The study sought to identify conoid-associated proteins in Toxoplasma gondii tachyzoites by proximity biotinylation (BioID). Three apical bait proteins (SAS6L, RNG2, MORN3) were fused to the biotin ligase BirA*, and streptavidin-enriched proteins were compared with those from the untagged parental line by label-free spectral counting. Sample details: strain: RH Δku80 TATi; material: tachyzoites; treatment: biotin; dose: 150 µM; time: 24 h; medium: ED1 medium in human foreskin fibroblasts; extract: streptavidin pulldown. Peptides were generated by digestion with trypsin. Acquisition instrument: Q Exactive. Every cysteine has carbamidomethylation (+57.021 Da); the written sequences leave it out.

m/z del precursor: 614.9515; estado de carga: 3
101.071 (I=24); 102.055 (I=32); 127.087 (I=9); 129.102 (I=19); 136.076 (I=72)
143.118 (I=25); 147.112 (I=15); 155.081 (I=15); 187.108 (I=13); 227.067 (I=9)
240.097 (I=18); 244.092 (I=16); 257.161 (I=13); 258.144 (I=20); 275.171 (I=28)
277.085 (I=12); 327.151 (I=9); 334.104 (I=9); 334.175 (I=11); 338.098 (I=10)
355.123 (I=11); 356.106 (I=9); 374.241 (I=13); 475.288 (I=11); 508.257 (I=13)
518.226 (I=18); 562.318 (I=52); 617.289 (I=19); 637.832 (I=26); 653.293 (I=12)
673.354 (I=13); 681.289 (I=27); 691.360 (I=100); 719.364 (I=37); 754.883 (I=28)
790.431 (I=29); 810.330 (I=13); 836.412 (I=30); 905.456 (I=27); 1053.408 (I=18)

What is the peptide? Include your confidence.
LAM[Oxidation]EGYEQDVESTVQK [near certain]

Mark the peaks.
y6 = 691.360, imm Y = 136.076, y5 = 562.318, imm E = 102.055, y7 = 790.431, y2 = 275.171, b6 = 681.289, y8 = 905.456, imm Q = 101.071, y2-NH3 = 258.144, b6-CH4SO = 617.289, y1-H2O = 129.102, b9 = 1053.408, b5 = 518.226, int. QD = 244.092, y1 = 147.112, y9-H2O^2+ = 508.257, y3 = 374.241, b7 = 810.330, y6-H2O = 673.354, y2-H2O = 257.161, a6 = 653.293, int. M[Oxidation]E = 277.085, y4 = 475.288, int. M[Oxidation]EG = 334.104

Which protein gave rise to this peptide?
Acetyl-CoA carboxylase ACC1 (TGVEG_221320, B9QH60), residues 1098 to 1113; the same sequence is also encoded elsewhere (other genes: 1).

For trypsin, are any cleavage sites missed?
No, none.